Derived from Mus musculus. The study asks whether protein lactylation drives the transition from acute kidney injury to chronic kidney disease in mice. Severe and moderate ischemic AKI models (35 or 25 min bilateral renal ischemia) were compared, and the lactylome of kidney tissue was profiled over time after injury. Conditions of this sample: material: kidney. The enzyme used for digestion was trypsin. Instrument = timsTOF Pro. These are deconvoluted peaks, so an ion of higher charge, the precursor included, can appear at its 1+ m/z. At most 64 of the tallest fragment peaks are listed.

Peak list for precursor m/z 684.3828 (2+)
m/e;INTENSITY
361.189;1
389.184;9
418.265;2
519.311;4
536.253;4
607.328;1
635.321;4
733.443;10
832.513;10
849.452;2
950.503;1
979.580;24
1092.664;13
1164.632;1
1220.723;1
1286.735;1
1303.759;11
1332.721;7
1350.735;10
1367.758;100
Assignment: M(ox)QIFVK(hib)TLTGK, probability 90%
Chemical formula: C62H106N14O18S
Precursor error: -1.4 ppm
Intensity explained: 86%
Cleavages seen: 8 of 10
Order not shown by the fragments: L8-T9, G10-K11
Peak assignments: 361.19 [a3+], 389.18 [b3+], 418.27 [y4+], 519.31 [y5+], 536.25 [b4+], 607.33 [a5+], 635.32 [b5+], 733.44 [y6+], 832.51 [y7+], 849.45 [b6+], 950.50 [b7+], 979.58 [y8+], 1092.66 [y9+], 1164.63 [b9+], 1220.72 [y10+], 1367.76 [p+]